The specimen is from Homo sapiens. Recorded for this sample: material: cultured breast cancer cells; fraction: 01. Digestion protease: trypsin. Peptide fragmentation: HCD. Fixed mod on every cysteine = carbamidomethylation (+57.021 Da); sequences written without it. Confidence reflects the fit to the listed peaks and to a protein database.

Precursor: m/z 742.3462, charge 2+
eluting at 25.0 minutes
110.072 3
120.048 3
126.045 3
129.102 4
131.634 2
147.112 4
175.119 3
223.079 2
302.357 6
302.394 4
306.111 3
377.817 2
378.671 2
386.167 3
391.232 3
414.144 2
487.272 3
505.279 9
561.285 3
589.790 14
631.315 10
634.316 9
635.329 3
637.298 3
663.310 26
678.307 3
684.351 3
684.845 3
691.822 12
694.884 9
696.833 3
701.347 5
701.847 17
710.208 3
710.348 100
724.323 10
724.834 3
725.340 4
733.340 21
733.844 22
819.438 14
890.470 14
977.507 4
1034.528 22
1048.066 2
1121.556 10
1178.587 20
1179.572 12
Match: TGM[Oxidation]GSGSAGKEGGPFK
Chance of being right: 0.99
Competing matches: none found
PTMs: oxidation on M3
Elemental formula: C61H98N18O23S
Precursor error: +0.4 ppm
Share of listed intensity explained: 73%
Bond coverage: 12 of 15
Taxon: Homo sapiens
Precursor neutral mass: 1482.678 Da
Order taken from the database: G9-K10, P14-F15
Labelled peaks:
110.072 3 (unassigned)
120.048 3 (unassigned)
126.045 3 (unassigned)
129.102 4 (y(1)-H2O)
131.634 2 (unassigned)
147.112 4 (y(1))
175.119 3 (unassigned)
223.079 2 (unassigned)
302.357 6 (unassigned)
302.394 4 (unassigned)
306.111 3 (b(3))
377.817 2 (unassigned)
378.671 2 (unassigned)
386.167 3 (b(5)-CH4SO)
391.232 3 (y(3))
414.144 2 (unassigned)
487.272 3 (unassigned)
505.279 9 (y(5))
561.285 3 (y(12)^2)
589.790 14 (y(13)^2)
631.315 10 (y(14)-CH4SO^2)
634.316 9 (y(6))
635.329 3 (unassigned)
637.298 3 (unassigned)
663.310 26 (y(14)^2)
678.307 3 (unassigned)
684.351 3 (unassigned)
684.845 3 (unassigned)
691.822 12 (y(15)^2)
694.884 9 (unassigned)
696.833 3 (unassigned)
701.347 5 (unassigned)
701.847 17 (unassigned)
710.208 3 (unassigned)
710.348 100 (p-CH4SO^2)
724.323 10 (unassigned)
724.834 3 (unassigned)
725.340 4 (unassigned)
733.340 21 (p-H2O^2)
733.844 22 (p-NH3^2)
819.438 14 (y(8))
890.470 14 (y(9))
977.507 4 (y(10))
1034.528 22 (y(11))
1048.066 2 (unassigned)
1121.556 10 (y(12))
1178.587 20 (y(13))
1179.572 12 (unassigned)